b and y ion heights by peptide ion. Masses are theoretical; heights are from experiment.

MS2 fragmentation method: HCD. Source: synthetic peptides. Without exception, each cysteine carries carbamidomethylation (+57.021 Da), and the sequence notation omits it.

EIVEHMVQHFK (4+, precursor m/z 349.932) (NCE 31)
mz: 147.113; intensity: 41; annotation: y1
mz: 187.104; intensity: 9; annotation: y4+++
mz: 216.124; intensity: 10; annotation: y3++
mz: 243.134; intensity: 5; annotation: b2
mz: 280.153; intensity: 4; annotation: y4++
mz: 294.181; intensity: 45; annotation: y2
mz: 309.494; intensity: 17; annotation: y7+++
mz: 329.687; intensity: 5; annotation: y5++
mz: 352.508; intensity: 14; annotation: y8+++
mz: 385.531; intensity: 85; annotation: y9+++
mz: 431.240; intensity: 32; annotation: y3
mz: 463.737; intensity: 100; annotation: y7++
mz: 528.258; intensity: 44; annotation: y8++
mz: 559.299; intensity: 25; annotation: y4
mz: 577.792; intensity: 7; annotation: y9++
mz: 658.367; intensity: 12; annotation: y5
mz: 789.408; intensity: 32; annotation: y6

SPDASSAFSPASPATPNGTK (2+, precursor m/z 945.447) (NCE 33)
mz: 147.113; intensity: 9; annotation: y1
mz: 185.092; intensity: 10; annotation: b2
mz: 300.119; intensity: 43; annotation: b3
mz: 305.182; intensity: 8; annotation: y3
mz: 371.156; intensity: 38; annotation: b4
mz: 419.225; intensity: 4; annotation: y4
mz: 458.188; intensity: 17; annotation: b5
mz: 516.278; intensity: 100; annotation: y5
mz: 545.220; intensity: 5; annotation: b6
mz: 616.257; intensity: 11; annotation: b7
mz: 617.325; intensity: 17; annotation: y6
mz: 763.326; intensity: 6; annotation: b8
mz: 785.415; intensity: 64; annotation: y8
mz: 795.892; intensity: 8; annotation: y17++
mz: 850.358; intensity: 5; annotation: b9
mz: 872.447; intensity: 25; annotation: y9
mz: 943.484; intensity: 6; annotation: y10
mz: 1040.537; intensity: 74; annotation: y11
mz: 1127.569; intensity: 49; annotation: y12
mz: 1274.638; intensity: 28; annotation: y13
mz: 1345.675; intensity: 11; annotation: y14
mz: 1432.707; intensity: 12; annotation: y15
mz: 1519.739; intensity: 9; annotation: y16
mz: 1590.776; intensity: 3; annotation: y17

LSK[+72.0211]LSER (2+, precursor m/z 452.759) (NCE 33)
mz: 175.119; intensity: 27; annotation: y1
mz: 201.123; intensity: 9; annotation: b2
mz: 304.162; intensity: 2; annotation: y2
mz: 352.701; intensity: 5; annotation: y5++
mz: 391.194; intensity: 26; annotation: y3
mz: 396.217; intensity: 3; annotation: y6++
mz: 401.239; intensity: 5; annotation: b3
mz: 504.278; intensity: 47; annotation: y4
mz: 704.394; intensity: 35; annotation: y5
mz: 791.426; intensity: 100; annotation: y6

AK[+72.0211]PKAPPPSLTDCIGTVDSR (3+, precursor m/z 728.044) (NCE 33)
mz: 175.119; intensity: 17; annotation: y1
mz: 262.151; intensity: 51; annotation: y2
mz: 272.160; intensity: 3; annotation: b2
mz: 333.203; intensity: 9; annotation: b6++
mz: 369.213; intensity: 17; annotation: b3
mz: 377.178; intensity: 7; annotation: y3
mz: 381.729; intensity: 10; annotation: b7++
mz: 430.255; intensity: 4; annotation: b8++
mz: 473.771; intensity: 4; annotation: b9++
mz: 476.246; intensity: 7; annotation: y4
mz: 497.308; intensity: 7; annotation: b4
mz: 530.313; intensity: 4; annotation: b10++
mz: 568.345; intensity: 19; annotation: b5
mz: 577.294; intensity: 12; annotation: y5
mz: 580.837; intensity: 5; annotation: b11++
mz: 634.315; intensity: 100; annotation: y6
mz: 638.351; intensity: 2; annotation: b12++
mz: 665.398; intensity: 7; annotation: b6
mz: 747.400; intensity: 32; annotation: y7
mz: 762.451; intensity: 2; annotation: b7
mz: 946.536; intensity: 16; annotation: b9
mz: 1059.620; intensity: 11; annotation: b10
mz: 1160.667; intensity: 3; annotation: b11
mz: 1275.694; intensity: 7; annotation: b12

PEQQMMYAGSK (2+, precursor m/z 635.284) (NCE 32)
mz: 147.113; intensity: 51; annotation: y1
mz: 227.103; intensity: 100; annotation: b2
mz: 263.137; intensity: 5; annotation: y5++
mz: 291.166; intensity: 66; annotation: y3
mz: 328.657; intensity: 1; annotation: y6++
mz: 355.161; intensity: 39; annotation: b3
mz: 362.203; intensity: 44; annotation: y4
mz: 525.267; intensity: 42; annotation: y5
mz: 586.757; intensity: 6; annotation: y10++
mz: 614.260; intensity: 6; annotation: b5
mz: 656.307; intensity: 42; annotation: y6
mz: 745.301; intensity: 8; annotation: b6
mz: 787.348; intensity: 45; annotation: y7
mz: 908.364; intensity: 2; annotation: b7
mz: 915.406; intensity: 69; annotation: y8
mz: 979.401; intensity: 2; annotation: b8
mz: 1043.465; intensity: 39; annotation: y9
mz: 1172.507; intensity: 16; annotation: y10

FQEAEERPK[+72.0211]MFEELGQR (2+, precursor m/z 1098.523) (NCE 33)
mz: 175.119; intensity: 75; annotation: y1
mz: 276.134; intensity: 39; annotation: b2
mz: 360.199; intensity: 11; annotation: y3
mz: 405.177; intensity: 22; annotation: b3
mz: 473.283; intensity: 56; annotation: y4
mz: 476.214; intensity: 9; annotation: b4
mz: 602.326; intensity: 24; annotation: y5
mz: 653.827; intensity: 10; annotation: y10++
mz: 731.368; intensity: 9; annotation: y6
mz: 731.877; intensity: 51; annotation: y11++
mz: 796.398; intensity: 51; annotation: y12++
mz: 797.864; intensity: 5; annotation: b12++
mz: 878.437; intensity: 13; annotation: y7
mz: 890.400; intensity: 29; annotation: b7
mz: 896.438; intensity: 43; annotation: y14++
mz: 960.960; intensity: 6; annotation: y15++
mz: 1009.477; intensity: 9; annotation: y8
mz: 1187.569; intensity: 6; annotation: b9
mz: 1306.646; intensity: 100; annotation: y10
mz: 1318.610; intensity: 11; annotation: b10
mz: 1462.747; intensity: 33; annotation: y11
mz: 1465.678; intensity: 10; annotation: b11
mz: 1594.721; intensity: 18; annotation: b12
mz: 1723.763; intensity: 26; annotation: b13
mz: 1836.847; intensity: 6; annotation: b14

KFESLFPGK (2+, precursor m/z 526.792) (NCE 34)
mz: 147.113; intensity: 24; annotation: y1
mz: 204.134; intensity: 20; annotation: y2
mz: 276.171; intensity: 4; annotation: b2
mz: 301.187; intensity: 100; annotation: y3
mz: 405.213; intensity: 4; annotation: b3
mz: 448.255; intensity: 14; annotation: y4
mz: 605.329; intensity: 7; annotation: b5
mz: 648.372; intensity: 9; annotation: y6
mz: 752.398; intensity: 15; annotation: b6
mz: 777.414; intensity: 18; annotation: y7
mz: 906.472; intensity: 3; annotation: b8
mz: 924.483; intensity: 23; annotation: y8

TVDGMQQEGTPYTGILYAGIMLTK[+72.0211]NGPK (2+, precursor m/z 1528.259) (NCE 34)
mz: 147.113; intensity: 21; annotation: y1
mz: 244.166; intensity: 24; annotation: y2
mz: 301.187; intensity: 49; annotation: y3
mz: 415.230; intensity: 48; annotation: y4
mz: 504.212; intensity: 39; annotation: b5
mz: 615.346; intensity: 76; annotation: y5
mz: 716.394; intensity: 79; annotation: y6
mz: 760.329; intensity: 30; annotation: b7
mz: 829.478; intensity: 48; annotation: y7
mz: 889.372; intensity: 24; annotation: b8
mz: 946.393; intensity: 24; annotation: b9
mz: 960.518; intensity: 100; annotation: y8
mz: 1130.624; intensity: 79; annotation: y10
mz: 1201.661; intensity: 44; annotation: y11
mz: 1364.724; intensity: 69; annotation: y12
mz: 1477.808; intensity: 26; annotation: y13